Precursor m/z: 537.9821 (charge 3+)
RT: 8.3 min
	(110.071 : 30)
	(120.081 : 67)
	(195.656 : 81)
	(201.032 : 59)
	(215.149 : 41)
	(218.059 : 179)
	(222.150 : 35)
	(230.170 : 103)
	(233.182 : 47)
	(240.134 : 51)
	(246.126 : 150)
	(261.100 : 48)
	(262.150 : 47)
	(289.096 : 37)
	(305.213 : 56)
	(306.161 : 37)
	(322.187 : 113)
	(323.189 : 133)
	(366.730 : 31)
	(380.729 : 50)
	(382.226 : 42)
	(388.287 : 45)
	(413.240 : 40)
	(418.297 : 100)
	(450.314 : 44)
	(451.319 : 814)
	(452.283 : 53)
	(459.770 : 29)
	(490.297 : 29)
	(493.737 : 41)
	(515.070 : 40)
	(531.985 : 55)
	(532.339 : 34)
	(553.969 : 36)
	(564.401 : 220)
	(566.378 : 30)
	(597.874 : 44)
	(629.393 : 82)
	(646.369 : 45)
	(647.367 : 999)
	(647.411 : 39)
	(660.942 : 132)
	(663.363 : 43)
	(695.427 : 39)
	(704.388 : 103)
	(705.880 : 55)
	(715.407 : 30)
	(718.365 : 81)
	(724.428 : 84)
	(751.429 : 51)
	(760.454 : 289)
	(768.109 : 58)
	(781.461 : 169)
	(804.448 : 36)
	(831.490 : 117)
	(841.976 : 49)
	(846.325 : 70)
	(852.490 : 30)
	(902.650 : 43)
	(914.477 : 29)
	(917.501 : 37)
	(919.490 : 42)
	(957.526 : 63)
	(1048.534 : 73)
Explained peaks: 218.06: GC[Carbamidomethyl] internal, 289.10: AGC[Carbamidomethyl] internal, 305.21: whole tag, 418.30: b1, 451.32: y1, 531.99: p-H2O+++, 532.34: b2, 564.40: y2, 647.37: b3, 724.43: y3, 760.45: b4, 781.46: y4, 831.49: b5, 852.49: y5, 1048.53: b7
Ranking:
1. [TMTpro]-LNDLAGC[Carbamidomethyl]IK[TMTpro] 0.99
Chemical formula: C58[13C]14H124N14[15N]4O20S
Calculated monoisotopic mass: 1610.9311 Da
Mass error: -4.1 ppm
Share of listed intensity explained: 54%
Cleavages seen: 8 of 8
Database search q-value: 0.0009
Protein: Aldehyde dehydrogenase 1A1 (ALDH1A1, P00352)
Location: 120-128
Species: Homo sapiens
Termini: one end was not made by the enzyme
Order taken from the database: none

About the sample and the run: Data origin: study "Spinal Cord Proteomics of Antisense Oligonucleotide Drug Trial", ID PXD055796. Sample species: Homo sapiens. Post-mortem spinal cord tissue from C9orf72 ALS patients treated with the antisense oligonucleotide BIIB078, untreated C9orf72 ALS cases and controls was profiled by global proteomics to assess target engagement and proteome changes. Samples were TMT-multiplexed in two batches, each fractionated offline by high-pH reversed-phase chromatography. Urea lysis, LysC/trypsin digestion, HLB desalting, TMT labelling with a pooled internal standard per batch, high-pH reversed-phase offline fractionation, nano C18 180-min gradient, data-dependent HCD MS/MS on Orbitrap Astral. Sample details: run type: fraction series; material: spinal cord tissue; extract: high-pH reversed-phase peptide fraction; fraction: 06. Enzyme: trypsin. Instrument: Orbitrap Astral (fragmentation by HCD).